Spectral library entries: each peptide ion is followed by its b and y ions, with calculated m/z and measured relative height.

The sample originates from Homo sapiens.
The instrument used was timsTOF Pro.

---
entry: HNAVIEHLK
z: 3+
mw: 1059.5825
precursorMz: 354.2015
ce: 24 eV
mz: [252.11, 260.20, 323.15, 397.26, 422.21, 526.30, 535.30, 639.38, 664.34, 738.45]
rel_int: [25, 42, 44, 36, 100, 60, 70, 34, 37, 88]
assignment: ["b2", "y2", "b3", "y3", "b4", "y4", "b5", "y5", "b6", "y6"]

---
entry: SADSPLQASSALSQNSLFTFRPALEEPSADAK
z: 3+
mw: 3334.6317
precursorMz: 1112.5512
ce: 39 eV
mz: [333.18, 361.14, 458.19, 571.27, 588.30, 699.33, 715.87, 766.39, 770.37, 839.93, 857.40, 939.98, 997.00, 1015.47, 1061.03, 1104.55, 1105.05, 1128.55, 1161.09, 1196.61, 1283.64, 1283.66, 1488.26]
rel_int: [93, 39, 64, 46, 55, 50, 76, 67, 54, 59, 77, 70, 61, 47, 67, 48, 58, 78, 51, 47, 100, 45, 38]
assignment: ["y3", "b4", "b5", "b6", "y6", "b7", "y13^2+", "y14^2+", "b8", "y15^2+", "b9", "y17^2+", "y18^2+", "b11", "y19^2+", "y20^2+", "b21^2+", "b12", "y21^2+", "y22^2+", "y24^2+", "y12", "y28^2+"]

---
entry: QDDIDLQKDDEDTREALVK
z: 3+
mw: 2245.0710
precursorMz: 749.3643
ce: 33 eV
mz: [244.09, 246.18, 359.12, 359.27, 408.75, 430.30, 466.26, 472.20, 530.79, 587.23, 588.30, 645.81, 700.31, 709.86, 773.89, 816.49, 830.43, 887.94, 931.52, 944.49, 956.47, 1000.96, 1002.00, 1050.49, 1059.51, 1060.56, 1071.50, 1175.59, 1290.62]
rel_int: [6, 22, 11, 22, 100, 17, 51, 3, 21, 16, 49, 22, 16, 15, 19, 23, 40, 54, 5, 14, 2, 24, 19, 25, 12, 25, 10, 17, 16]
assignment: ["b2", "y2", "b3", "y3", "y7^2+", "y4", "y8^2+", "b4", "y9^2+", "b5", "y10^2+", "y11^2+", "b6", "y12^2+", "y13^2+", "y7", "y14^2+", "y15^2+", "y8", "y16^2+", "b8", "b17^2+", "y17^2+", "b18^2+", "y18^2+", "y9", "b9", "y10", "y11"]

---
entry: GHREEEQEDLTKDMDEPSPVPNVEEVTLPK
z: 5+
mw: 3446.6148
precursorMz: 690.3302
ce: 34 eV
mz: [244.17, 357.25, 369.66, 433.69, 458.30, 498.21, 514.78, 555.73, 557.37, 563.31, 609.27, 662.79, 686.41, 704.89, 738.32, 784.35, 815.45, 849.87, 866.38, 907.39, 914.52, 971.91, 995.42, 1028.56, 1063.95, 1110.44, 1112.48, 1125.61, 1162.01, 1223.53, 1324.58]
rel_int: [64, 44, 65, 43, 40, 56, 84, 94, 57, 71, 57, 40, 48, 41, 48, 68, 48, 70, 48, 100, 48, 52, 62, 41, 40, 28, 8, 53, 44, 14, 43]
assignment: ["y2", "y3", "b6^2+", "b7^2+", "y4", "b8^2+", "y9^2+", "b9^2+", "y5", "y10^2+", "b5", "b11^2+", "y6", "y13^2+", "b6", "b13^2+", "y7", "b14^2+", "b7", "b15^2+", "y8", "b16^2+", "b8", "y9", "b18^2+", "b9", "b19^2+", "y10", "b20^2+", "b10", "b11"]

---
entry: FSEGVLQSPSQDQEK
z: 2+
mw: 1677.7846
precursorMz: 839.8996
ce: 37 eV
mz: [404.21, 421.17, 519.24, 520.24, 633.32, 647.30, 761.38, 831.38, 848.41, 918.42, 1046.47, 1159.56, 1160.56]
rel_int: [60, 58, 82, 100, 51, 54, 47, 60, 42, 72, 55, 58, 39]
assignment: ["y3", "b4", "y4", "b5", "b6", "y5", "b7", "y7", "b8", "y8", "y9", "y10", "b11"]